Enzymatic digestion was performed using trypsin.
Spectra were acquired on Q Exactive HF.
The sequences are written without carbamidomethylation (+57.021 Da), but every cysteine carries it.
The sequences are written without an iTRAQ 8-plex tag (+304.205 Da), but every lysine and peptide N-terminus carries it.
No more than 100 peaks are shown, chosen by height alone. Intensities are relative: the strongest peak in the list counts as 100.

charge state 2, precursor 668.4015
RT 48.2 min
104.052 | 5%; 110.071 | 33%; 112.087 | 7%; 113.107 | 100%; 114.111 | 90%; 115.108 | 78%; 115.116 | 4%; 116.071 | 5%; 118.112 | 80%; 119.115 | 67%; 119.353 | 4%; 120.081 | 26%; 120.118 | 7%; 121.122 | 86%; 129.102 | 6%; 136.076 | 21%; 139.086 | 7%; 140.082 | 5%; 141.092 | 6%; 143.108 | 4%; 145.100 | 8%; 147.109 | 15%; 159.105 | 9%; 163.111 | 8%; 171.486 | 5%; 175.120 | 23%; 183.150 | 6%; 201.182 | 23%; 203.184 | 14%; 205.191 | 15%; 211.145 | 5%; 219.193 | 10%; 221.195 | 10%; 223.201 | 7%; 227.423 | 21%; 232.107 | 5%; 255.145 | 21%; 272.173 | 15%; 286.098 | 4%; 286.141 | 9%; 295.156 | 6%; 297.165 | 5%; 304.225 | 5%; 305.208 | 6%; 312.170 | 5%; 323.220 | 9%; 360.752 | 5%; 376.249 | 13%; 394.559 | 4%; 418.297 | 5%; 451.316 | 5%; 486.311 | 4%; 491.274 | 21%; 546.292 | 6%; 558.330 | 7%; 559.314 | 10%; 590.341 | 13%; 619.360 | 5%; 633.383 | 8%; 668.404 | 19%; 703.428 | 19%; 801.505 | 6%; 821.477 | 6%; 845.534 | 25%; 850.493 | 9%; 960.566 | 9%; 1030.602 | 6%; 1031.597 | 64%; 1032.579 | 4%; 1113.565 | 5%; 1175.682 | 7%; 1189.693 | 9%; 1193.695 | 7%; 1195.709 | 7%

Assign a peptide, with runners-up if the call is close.
ADVLFITPR (prob. 99%)

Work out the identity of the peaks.
112.087 Imm-R-NH3, 113.107 tag reporter, 114.111 tag reporter, 115.108 tag reporter, 115.116 tag reporter, 118.112 tag reporter, 119.115 tag reporter, 120.118 tag reporter, 121.122 tag reporter, 175.120 y1, 255.145 y2-NH3, 272.173 y2, 376.249 b1, 486.311 y4, 491.274 b2, 590.341 b3, 633.383 y5, 668.404 parent²⁺, 703.428 b4, 845.534 y7, 850.493 b5, 960.566 y8